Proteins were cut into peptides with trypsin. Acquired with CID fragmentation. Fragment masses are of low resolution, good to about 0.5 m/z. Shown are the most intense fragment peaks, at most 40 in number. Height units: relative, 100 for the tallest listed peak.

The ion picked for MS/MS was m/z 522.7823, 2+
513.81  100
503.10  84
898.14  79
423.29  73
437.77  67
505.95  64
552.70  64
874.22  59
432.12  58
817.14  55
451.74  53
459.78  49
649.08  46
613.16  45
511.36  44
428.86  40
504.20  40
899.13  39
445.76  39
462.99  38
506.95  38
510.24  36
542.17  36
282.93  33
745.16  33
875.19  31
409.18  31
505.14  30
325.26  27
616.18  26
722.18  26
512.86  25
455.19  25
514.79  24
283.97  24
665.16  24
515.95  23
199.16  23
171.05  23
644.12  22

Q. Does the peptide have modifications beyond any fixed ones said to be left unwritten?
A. The answer is no.

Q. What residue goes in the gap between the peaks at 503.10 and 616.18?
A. Observed 113.08, residue mass 113.08, matched to leucine or isoleucine (L/I).

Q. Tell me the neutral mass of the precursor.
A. That works out to 1043.550 Da: (m/z − 1.00728) × 2.

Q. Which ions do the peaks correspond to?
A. 513.81 is parent-H2O++; 503.10 is y_5; 898.14 is b_9; 437.77 is y_8++; 874.22 is y_8; 432.12 is y_4; 613.16 is b_6; 428.86 is b_4; 899.13 is b_9 isotope; 542.17 is b_5; 745.16 is y_7; 875.19 is y_8 isotope; 616.18 is y_6; 171.05 is b_2

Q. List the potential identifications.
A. GIEELADAVK (near certain, 99%)

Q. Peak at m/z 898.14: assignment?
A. At m/z 898.14 the ion is b_9, which denotes the first 9 residues (GIEELADAV), charge 1+.

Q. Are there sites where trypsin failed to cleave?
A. The peptide contains none.

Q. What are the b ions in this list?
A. b2, b4, b5, b6 and b9.